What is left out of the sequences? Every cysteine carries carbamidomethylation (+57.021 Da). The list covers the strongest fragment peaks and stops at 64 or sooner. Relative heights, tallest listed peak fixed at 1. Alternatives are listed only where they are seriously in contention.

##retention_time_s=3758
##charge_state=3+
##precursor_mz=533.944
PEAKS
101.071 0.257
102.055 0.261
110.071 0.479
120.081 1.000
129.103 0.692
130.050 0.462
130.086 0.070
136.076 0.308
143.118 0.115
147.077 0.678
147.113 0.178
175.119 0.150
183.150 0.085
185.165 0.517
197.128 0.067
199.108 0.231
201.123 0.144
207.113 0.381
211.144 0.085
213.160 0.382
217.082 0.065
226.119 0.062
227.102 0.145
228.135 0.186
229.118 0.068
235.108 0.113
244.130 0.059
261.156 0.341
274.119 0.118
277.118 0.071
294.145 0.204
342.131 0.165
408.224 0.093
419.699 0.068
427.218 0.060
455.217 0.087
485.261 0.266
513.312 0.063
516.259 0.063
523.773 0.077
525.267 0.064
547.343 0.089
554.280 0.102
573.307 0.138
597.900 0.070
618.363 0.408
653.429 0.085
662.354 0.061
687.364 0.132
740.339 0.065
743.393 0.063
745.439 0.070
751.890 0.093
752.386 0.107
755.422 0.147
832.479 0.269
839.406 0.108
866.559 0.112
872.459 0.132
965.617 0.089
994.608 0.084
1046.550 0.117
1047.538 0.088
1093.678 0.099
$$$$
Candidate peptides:
1. PEDIVYQHPLFGGK [99%]
Chemical formula: C75H110N18O21
Backbone bonds with an ion: 10 of 13
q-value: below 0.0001
Observed mass: 1598.810 Da
Residues whose order the peaks leave open: Y6-Q7, P9-L10
Peak labels: 101.071 [imm Q], 102.055 [imm E], 110.071 [imm H], 120.081 [imm F], 129.103 [y1-H2O], 130.086 [y1-NH3], 136.076 [imm Y], 147.113 [y1], 199.108 [a2], 227.102 [b2], 244.130 [y3-NH3], 261.156 [y3], 342.131 [b3], 408.224 [y4], 427.218 [a4], 455.217 [b4], 523.773 [y9 2+], 554.280 [b5], 573.307 [y10 2+], 618.363 [y6], 687.364 [y12 2+], 751.890 [y13 2+], 752.386 [y13 2+ iso1], 755.422 [y7], 1046.550 [y9]

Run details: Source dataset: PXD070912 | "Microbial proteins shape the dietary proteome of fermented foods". Metaproteomic survey of 17 fermented foods, each analysed in triplicate, to measure how much microbial protein contributes to the food proteome. This subset holds three tempeh runs. Sample conditions: material: tempeh; extract: SDS lysate, S-Trap tryptic peptides. Protease for the digest: trypsin. Instrument: Orbitrap Exploris 480 (fragmentation by HCD).